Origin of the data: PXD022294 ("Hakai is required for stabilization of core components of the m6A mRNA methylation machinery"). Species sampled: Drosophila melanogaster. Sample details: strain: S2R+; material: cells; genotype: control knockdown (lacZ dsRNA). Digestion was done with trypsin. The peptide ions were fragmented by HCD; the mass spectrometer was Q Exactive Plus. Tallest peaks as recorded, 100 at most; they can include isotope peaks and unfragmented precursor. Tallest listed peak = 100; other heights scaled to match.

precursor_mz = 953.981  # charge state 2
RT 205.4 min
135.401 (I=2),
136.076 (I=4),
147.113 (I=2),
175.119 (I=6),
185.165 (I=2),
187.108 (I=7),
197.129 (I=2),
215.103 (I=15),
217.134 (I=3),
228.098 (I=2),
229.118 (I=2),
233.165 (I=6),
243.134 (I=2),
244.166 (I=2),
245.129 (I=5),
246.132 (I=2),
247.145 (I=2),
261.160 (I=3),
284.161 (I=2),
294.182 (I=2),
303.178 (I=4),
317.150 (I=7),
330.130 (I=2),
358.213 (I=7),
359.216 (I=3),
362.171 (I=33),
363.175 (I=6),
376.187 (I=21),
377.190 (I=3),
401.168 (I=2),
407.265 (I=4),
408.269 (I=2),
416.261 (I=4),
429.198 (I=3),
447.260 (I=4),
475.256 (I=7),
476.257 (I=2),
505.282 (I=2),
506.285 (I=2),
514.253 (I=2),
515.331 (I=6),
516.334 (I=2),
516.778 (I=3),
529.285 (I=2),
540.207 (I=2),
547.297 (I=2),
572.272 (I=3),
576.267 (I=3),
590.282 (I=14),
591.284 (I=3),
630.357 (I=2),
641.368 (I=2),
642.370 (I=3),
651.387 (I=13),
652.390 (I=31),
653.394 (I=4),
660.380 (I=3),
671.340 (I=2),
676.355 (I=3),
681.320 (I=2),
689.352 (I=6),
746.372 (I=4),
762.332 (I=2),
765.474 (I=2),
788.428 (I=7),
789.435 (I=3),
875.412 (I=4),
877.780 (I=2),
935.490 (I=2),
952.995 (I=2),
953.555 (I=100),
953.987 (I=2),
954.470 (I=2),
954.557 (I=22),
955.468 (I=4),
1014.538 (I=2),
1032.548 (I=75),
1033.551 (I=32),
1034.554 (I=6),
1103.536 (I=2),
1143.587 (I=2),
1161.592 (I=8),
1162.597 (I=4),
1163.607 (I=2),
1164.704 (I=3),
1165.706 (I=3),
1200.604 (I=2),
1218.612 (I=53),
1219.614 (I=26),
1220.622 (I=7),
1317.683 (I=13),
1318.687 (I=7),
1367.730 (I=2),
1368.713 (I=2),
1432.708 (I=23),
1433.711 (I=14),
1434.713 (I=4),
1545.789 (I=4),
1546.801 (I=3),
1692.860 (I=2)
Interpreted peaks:
175.119  y1 +R
303.178  y2 +Q
416.261  y3 +I
515.331  y4 +V
630.357  y5 +D
788.428  y7 +GT
935.490  y8 +F
1032.548  y9 +P
516.778  y9^2+
1161.592  y10 +E
1218.612  y11 +G
1317.683  y12 +V
1432.708  y13 +D
1545.789  y14 +I
1692.860  y15 +F
215.103  b2 +DV
362.171  b3 +F
475.256  b4 +I
590.282  b5 +D
689.352  b6 +V
746.372  b7 +G
875.412  b8 +E
1014.538  y9-18
1143.587  y10-18
1200.604  y11-18
572.272  b5-18
671.340  b6-18
187.108  a2
447.260  a4
953.987  prec^2+
217.134  internal PF-28
229.118  internal ID
233.165  internal FI-28
245.129  internal PF
247.145  internal VF
261.160  internal FI
376.187  internal FID
401.168  internal DVGE
246.132  internal PF 13C
363.175  b3 13C
377.190  internal FID 13C
476.257  b4 13C
516.334  y4 13C
591.284  b5 13C
789.435  y7 13C
1033.551  y9 13C
1034.554  y9 13C2
1162.597  y10 13C
1163.607  y10 13C2
1219.614  y11 13C
1220.622  y11 13C2
1318.687  y12 13C
1433.711  y13 13C
1434.713  y13 13C2
1546.801  y14 13C
Sequence: DVFIDVGEPFGTDVIQR - 99%
PTMs: none; Chemical formula: C86H131N21O28; Monoisotopic mass: 1905.9472 Da; Intensity explained: 64%; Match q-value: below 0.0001; Organism: Drosophila melanogaster